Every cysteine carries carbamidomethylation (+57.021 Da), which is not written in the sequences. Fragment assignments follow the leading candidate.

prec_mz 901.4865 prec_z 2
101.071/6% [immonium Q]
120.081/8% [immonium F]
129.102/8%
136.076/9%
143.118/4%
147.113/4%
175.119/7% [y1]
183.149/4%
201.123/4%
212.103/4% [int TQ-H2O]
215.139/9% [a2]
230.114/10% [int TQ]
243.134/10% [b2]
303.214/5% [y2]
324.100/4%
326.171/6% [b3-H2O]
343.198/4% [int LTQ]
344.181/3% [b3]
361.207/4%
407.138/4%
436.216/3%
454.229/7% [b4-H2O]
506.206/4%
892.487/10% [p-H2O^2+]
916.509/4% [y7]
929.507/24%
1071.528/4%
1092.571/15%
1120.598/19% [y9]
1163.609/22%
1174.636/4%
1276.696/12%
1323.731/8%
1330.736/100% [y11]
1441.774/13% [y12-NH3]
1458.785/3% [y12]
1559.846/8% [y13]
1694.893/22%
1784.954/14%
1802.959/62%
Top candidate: ELTQPIGFELEIEKR - very strong
Modified residues: none
Molecular formula: C81H132N20O26
Intensity explained: 50%
Bonds covered: 7 of 14
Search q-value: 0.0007
Neutral mass: 1800.958 Da
Order not shown by the fragments: E1-L2, P5-I6, G7-F8, E9-E13

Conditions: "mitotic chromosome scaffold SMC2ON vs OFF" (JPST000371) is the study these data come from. The sample was sourced from Gallus gallus. The sample: material: mitotic chromosome scaffold; silac mix: SMC2 on versus SMC2 off. Proteins were cut into peptides with trypsin. Instrument | LTQ Orbitrap Velos.